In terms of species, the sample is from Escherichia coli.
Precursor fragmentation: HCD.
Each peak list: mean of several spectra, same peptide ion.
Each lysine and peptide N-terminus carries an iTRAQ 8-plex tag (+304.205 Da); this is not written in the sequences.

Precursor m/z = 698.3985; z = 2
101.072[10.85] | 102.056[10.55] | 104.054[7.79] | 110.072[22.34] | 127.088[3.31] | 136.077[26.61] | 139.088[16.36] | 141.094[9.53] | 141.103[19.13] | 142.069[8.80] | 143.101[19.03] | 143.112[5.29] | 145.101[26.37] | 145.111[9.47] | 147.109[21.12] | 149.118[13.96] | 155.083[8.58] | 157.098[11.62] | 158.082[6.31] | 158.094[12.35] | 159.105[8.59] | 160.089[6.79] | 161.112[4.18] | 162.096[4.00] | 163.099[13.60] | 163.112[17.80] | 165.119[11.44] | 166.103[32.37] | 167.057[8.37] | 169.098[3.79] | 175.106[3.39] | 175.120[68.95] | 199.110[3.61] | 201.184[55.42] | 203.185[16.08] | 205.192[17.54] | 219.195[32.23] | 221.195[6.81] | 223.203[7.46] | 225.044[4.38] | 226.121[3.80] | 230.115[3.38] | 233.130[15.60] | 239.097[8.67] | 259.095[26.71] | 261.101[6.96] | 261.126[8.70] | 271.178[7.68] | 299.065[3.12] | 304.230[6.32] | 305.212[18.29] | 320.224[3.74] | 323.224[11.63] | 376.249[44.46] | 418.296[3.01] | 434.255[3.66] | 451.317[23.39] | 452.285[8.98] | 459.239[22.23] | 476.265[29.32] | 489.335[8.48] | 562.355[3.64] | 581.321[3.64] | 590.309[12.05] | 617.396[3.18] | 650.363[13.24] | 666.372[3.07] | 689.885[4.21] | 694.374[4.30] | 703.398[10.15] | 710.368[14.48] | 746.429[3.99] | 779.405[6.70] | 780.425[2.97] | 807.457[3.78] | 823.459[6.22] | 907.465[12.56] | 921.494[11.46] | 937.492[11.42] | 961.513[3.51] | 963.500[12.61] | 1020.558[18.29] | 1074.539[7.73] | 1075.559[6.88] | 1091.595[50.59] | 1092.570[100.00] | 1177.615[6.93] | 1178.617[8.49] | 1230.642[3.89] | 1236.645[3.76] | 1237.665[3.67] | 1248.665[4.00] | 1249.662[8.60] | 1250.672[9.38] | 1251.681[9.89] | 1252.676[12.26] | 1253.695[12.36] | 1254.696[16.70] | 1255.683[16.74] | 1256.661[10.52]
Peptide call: ALQEASGFIR
Estimated probability: 0.99
Mods: only the fixed ones
Explained intensity: 23%
Protein: 30S ribosome-binding factor (rbfA, P0A7G2)
Residues: 71-80
Residues whose order the peaks leave open: A5-G7, F8-I9
Fragment ions: y_1 at 175.120, y_6 at 650.363, y_7 at 779.405, y_8 at 907.465, y_9 at 1020.558, b_1 at 376.249, b_2 at 489.335, b_3 at 617.396, b_4 at 746.429, b_7 at 961.513, y_1-NH3 at 158.094, y_2-NH3 at 271.178, b_8-NH3 at 1091.595, parent-NH3^2+ at 689.885, imm(Q) at 101.072, imm(E) at 102.056, tag ion at 305.212